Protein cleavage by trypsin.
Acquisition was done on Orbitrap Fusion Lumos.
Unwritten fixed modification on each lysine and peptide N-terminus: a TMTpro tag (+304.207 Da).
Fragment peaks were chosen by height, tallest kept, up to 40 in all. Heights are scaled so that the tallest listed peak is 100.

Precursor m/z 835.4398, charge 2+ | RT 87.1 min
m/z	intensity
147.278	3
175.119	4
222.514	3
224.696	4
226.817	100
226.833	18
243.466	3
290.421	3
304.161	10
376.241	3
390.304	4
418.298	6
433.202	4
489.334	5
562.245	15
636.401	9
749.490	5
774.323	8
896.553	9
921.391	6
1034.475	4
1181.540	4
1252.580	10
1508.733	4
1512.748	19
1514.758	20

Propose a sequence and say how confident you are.
#1 LAFLFPDEEER - very strong

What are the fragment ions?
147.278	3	unassigned
175.119	4	y1
222.514	3	unassigned
224.696	4	unassigned
226.817	100	unassigned
226.833	18	unassigned
243.466	3	unassigned
290.421	3	unassigned
304.161	10	y2
376.241	3	unassigned
390.304	4	a1
418.298	6	b1
433.202	4	y3
489.334	5	b2
562.245	15	y4
636.401	9	b3
749.490	5	b4
774.323	8	y6
896.553	9	b5
921.391	6	y7
1034.475	4	y8
1181.540	4	y9
1252.580	10	y10
1508.733	4	unassigned
1512.748	19	unassigned
1514.758	20	unassigned

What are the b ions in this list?
b1, b2, b3, b4 and b5.

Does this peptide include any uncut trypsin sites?
Missed sites: 0.

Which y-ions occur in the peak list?
y1, y2, y3, y4, y6, y7, y8, y9 and y10.